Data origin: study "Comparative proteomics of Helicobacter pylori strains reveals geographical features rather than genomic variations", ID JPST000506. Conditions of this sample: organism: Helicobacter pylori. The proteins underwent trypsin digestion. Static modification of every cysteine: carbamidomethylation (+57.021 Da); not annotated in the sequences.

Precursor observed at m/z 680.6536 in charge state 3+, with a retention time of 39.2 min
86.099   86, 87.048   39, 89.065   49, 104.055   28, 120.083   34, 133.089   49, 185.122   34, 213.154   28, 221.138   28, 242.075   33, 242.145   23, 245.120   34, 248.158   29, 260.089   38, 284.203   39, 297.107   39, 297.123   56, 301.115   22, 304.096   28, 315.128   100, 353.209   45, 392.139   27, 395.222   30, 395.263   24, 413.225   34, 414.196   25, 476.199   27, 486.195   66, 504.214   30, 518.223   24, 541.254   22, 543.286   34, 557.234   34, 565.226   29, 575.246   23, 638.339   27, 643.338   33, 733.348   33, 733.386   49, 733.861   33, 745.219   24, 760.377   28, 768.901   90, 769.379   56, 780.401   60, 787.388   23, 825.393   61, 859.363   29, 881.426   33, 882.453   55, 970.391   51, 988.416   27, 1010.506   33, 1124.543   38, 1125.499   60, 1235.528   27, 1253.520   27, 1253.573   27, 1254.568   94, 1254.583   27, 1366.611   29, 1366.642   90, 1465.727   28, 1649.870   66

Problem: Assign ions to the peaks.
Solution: 248.158 y2 | 395.222 y3 | 643.338 y5 | 780.401 y6 | 1010.506 y8 | 1124.543 y9 | 1253.573 y10 | 1366.642 y11 | 1465.727 y12 | 768.901 y13^2 | 1649.870 y14 | 260.089 b3 | 504.214 b5 | 575.246 b6 | 787.388 b8 | 760.377 y13-17^2 | 882.453 y15-17^2 | 242.075 b3-18 | 486.195 b5-18 | 557.234 b6-18 | 769.379 b8-18 | 304.096 DGM internal | 86.099 imm L/I | 104.055 imm M | 120.083 imm F | 1254.583 y10 iso1

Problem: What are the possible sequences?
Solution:
* SDGMLAVIENETHTFFTK - 99%

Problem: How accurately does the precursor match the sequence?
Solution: The expected m/z is 680.6629, making the error -13.7 ppm.

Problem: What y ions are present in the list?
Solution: y2, y3, y5, y6, y8, y9, y10, y11, y12, y13 and y14.